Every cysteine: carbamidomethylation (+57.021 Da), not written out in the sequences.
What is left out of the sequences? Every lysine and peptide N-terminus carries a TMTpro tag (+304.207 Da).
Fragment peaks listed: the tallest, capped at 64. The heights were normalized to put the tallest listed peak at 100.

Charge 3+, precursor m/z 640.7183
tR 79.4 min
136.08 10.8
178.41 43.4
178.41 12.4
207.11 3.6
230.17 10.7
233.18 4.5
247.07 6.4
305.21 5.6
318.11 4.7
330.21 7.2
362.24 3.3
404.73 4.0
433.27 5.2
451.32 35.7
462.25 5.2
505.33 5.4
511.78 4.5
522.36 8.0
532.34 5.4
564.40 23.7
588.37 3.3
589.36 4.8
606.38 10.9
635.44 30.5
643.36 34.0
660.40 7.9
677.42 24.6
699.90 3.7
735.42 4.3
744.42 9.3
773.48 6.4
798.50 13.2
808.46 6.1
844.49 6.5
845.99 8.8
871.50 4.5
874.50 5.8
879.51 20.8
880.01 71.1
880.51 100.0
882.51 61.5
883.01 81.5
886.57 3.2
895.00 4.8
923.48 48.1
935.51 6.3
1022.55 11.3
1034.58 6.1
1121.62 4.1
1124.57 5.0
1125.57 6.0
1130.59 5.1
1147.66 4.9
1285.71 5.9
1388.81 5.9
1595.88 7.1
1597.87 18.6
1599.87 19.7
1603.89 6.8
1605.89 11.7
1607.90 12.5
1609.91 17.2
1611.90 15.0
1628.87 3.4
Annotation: 136.08 immonium Y, 305.21 intact tag, 362.24 b1+, 433.27 b2+, 451.32 y1+, 505.33 y2-NH3+, 522.36 y2+, 532.34 b3+, 589.36 b4+, 635.44 y3+, 660.40 b5+, 773.48 b6+, 886.57 b7+, 935.51 y5+, 1034.58 y6+, 1147.66 y7+, 1285.71 b10+, 1388.81 y10+
Sequence: GAVGALLVYDIAK plus a sodium ion in place of a proton (+21.982 Da), site not determined (very likely, 90%)
Observed mass: 1919.133 Da

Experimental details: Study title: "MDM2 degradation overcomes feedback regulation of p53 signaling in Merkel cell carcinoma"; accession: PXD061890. Source organism: Homo sapiens. Cleavage enzyme: trypsin. Data were collected with HCD fragmentation on Orbitrap Fusion Lumos.